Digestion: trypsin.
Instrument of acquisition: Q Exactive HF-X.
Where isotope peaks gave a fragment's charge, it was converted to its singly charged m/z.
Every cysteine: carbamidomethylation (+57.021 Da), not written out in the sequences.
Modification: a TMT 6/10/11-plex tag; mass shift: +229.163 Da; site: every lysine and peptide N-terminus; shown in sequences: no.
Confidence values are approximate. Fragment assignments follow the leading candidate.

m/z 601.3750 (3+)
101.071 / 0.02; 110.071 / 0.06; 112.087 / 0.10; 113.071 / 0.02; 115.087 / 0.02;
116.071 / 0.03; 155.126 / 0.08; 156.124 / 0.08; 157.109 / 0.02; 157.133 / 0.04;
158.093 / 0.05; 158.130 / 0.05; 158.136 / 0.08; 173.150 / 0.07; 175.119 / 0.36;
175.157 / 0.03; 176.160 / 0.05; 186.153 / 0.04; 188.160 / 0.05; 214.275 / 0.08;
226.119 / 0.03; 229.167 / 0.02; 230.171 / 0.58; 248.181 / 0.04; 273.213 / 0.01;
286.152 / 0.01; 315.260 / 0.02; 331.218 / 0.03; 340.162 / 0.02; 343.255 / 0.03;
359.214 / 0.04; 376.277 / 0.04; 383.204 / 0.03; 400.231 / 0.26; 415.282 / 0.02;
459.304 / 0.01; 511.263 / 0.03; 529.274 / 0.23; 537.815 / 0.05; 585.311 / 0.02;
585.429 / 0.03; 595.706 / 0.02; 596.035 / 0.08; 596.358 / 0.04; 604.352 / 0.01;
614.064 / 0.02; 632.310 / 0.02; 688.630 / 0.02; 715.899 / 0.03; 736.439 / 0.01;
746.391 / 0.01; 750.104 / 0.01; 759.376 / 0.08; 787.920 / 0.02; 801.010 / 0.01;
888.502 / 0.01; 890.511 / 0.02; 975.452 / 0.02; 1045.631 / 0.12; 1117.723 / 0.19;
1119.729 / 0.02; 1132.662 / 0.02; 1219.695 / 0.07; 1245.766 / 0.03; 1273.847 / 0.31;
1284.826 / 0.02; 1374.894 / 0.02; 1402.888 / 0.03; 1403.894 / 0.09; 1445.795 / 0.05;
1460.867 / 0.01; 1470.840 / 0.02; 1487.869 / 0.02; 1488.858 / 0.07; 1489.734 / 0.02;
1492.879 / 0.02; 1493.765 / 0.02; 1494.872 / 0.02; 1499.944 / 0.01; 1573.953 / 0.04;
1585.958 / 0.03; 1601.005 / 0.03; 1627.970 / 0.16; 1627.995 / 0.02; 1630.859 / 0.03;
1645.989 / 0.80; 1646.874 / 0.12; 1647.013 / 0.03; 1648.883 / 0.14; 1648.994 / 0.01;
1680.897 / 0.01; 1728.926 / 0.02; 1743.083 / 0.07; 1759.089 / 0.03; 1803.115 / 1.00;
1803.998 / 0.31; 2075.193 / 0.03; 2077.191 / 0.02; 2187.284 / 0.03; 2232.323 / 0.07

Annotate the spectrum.
230.17 cleaved tag
175.12 y1
1273.85 b5
400.23 y3
529.27 y4
112.09 R-17 immonium
158.09 y1-17
511.26 y4-18
1402.89 b6
343.26 b1
383.20 y3-17
1628.00 b8
157.11 y1-18
1374.89 a6
315.26 a1
101.07 Q immonium
595.71 parent-17^3
286.15 y2-17
1499.94 b7

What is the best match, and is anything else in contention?
LKTKDEPQR
Confidence in the match: near certain